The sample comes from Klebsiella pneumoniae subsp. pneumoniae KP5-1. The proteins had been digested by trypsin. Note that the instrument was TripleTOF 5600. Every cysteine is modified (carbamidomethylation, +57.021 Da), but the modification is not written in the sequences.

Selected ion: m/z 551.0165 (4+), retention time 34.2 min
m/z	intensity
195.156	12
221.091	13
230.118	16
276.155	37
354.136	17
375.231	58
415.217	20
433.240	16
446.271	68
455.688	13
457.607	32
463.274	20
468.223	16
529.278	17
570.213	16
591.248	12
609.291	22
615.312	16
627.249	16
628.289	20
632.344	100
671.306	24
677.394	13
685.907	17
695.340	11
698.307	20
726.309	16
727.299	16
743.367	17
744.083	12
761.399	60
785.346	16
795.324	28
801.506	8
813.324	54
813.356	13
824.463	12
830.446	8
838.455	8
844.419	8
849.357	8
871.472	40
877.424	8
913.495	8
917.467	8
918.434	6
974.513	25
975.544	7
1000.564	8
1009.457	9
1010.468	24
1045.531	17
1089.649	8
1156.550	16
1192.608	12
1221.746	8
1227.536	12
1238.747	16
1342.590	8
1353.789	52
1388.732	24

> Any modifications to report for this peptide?
No modifications to list.

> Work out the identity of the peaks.
375.231 [y3 +VTR]; 446.271 [y4 +A]; 632.344 [y5 +W]; 761.399 [y6 +E]; 917.467 [y8 +GV]; 974.513 [y9 +G]; 1045.531 [y10 +A]; 1192.608 [y11 +F]; 1388.732 [y13 +PV]; 354.136 [b3 +SEH]; 570.213 [b5 +DT]; 627.249 [b6 +G]; 726.309 [b7 +V]; 813.324 [b8 +S]; 455.688 [b9^2 +P]; 1009.457 [b10 +V]; 1156.550 [b11 +F]; 1227.536 [b12 +A]; 671.306 [b14^2 +GG]; 785.346 [b16^2 +VE]; 615.312 [y5-NH3]; 743.367 [y6-H2O]; 795.324 [b8-H2O]; 698.307 [a7]; 529.278 [PVFAGG internal]

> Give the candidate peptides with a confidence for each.
SEHDTGVSPVFAGGVEWAVTR (99%)